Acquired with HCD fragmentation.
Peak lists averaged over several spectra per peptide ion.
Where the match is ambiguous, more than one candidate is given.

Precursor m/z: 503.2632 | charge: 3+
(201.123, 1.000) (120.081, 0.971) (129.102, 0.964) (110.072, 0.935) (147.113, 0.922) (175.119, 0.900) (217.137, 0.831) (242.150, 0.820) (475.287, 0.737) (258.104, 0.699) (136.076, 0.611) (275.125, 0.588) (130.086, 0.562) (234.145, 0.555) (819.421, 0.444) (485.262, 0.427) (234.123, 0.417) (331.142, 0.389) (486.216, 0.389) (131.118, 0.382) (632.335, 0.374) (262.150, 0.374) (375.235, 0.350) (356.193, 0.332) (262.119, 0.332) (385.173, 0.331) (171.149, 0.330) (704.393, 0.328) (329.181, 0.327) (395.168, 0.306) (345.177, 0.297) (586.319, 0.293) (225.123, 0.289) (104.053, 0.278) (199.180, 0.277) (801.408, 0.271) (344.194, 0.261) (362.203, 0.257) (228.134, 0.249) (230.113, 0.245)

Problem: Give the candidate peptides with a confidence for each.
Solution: LQNFSVDTQLQSK - very high

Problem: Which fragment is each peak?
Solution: 147.11 -> y1; 234.15 -> y2; 362.20 -> y3; 475.29 -> y4; 704.39 -> y6; 819.42 -> y7; 242.15 -> b2; 356.19 -> b3; 129.10 -> y1-H2O; 130.09 -> y1-NH3; 344.19 -> y3-H2O; 345.18 -> y3-NH3; 586.32 -> y5-NH3; 801.41 -> y7-H2O; 225.12 -> b2-NH3; 230.11 -> internal-TQ; 234.12 -> internal-NF-CO; 262.12 -> internal-NF; 329.18 -> internal-LQS; 120.08 -> imm F